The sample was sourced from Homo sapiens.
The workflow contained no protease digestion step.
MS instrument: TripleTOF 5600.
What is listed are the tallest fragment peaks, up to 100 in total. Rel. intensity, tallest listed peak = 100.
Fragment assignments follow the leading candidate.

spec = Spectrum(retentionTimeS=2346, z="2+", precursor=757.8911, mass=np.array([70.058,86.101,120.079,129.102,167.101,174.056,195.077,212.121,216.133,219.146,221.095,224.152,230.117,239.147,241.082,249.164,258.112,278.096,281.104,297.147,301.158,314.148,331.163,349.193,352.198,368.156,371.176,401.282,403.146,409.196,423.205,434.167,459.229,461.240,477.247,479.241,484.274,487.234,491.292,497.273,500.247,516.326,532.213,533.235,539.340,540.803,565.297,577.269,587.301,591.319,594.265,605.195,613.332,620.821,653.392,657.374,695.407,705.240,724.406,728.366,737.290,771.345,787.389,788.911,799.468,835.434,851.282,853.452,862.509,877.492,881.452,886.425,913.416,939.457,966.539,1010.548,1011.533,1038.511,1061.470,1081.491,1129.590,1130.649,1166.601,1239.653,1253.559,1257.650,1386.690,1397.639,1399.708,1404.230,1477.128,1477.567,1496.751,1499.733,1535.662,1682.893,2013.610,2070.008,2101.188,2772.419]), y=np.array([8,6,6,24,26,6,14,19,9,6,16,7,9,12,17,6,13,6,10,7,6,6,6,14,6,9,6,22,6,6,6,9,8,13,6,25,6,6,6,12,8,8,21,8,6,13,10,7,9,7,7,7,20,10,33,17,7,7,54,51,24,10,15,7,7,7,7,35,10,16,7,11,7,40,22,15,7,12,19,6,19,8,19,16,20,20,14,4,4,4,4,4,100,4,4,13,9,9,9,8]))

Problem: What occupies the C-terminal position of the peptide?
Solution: L/I, that is, leucine or isoleucine.

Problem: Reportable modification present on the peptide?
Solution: No reportable modification.

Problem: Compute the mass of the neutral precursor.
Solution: Using (m/z − 1.00728) × 2, the mass is 1513.768 Da.

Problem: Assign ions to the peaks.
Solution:
401.282,y(3)
724.406,y(6)
853.452,y(7)
966.539,y(8)
1129.590,y(9)
565.297,y(9)^2
1257.650,y(10)
1386.690,y(11)
258.112,b(2)
835.434,y(7)-H2O
1239.653,y(10)-H2O
620.821,y(10)-NH3^2
241.082,b(2)-NH3
368.156,b(3)-H2O
532.213,b(4)-NH3
1253.559,b(10)-NH3
230.117,a(2)

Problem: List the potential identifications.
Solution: QEQYLEAHDRLL
Probability: 99%

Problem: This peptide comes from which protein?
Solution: Nuclear autoantigenic sperm protein (NASP, P49321), residues 572 to 583.

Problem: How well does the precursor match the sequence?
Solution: Calculation gives m/z 757.8835, hence an error of +10.0 ppm.

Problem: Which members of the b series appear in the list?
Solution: b2.

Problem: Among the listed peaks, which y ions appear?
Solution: y3, y6, y7, y8, y9, y10 and y11.